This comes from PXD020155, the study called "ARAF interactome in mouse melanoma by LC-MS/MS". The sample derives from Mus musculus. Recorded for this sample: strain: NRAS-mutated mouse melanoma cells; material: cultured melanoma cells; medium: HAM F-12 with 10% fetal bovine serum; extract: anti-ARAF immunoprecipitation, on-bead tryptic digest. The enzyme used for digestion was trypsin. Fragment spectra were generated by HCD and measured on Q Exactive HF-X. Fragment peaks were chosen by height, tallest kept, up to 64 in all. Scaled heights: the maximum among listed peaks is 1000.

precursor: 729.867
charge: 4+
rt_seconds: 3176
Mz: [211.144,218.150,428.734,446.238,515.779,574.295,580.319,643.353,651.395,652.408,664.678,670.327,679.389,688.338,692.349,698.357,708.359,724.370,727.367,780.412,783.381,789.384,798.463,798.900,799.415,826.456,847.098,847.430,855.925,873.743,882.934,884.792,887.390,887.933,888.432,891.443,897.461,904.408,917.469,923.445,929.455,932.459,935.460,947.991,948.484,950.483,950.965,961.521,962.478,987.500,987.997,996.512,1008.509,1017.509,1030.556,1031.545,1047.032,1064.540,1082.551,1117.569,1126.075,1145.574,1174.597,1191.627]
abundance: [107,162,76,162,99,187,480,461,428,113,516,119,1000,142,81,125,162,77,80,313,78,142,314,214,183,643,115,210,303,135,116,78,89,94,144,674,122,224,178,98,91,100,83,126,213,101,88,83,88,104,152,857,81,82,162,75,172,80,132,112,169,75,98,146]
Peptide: INGLENRVEVGKDQEFAIDTNGAGGQGK
Probability correct: 60%
Runners-up: anything else (confidence 40%)
Measured neutral mass: 2915.439 Da
Marked peaks:
446.238 y5
574.295 y7
688.338 y8
780.412 b7-NH3
789.384 y9
887.390 y10-NH3
887.933 y18-H2O++
888.432 y18-H2O++ isotope
904.408 y10
950.483 b17++
1008.509 b9-NH3
1017.509 y11
1064.540 b19++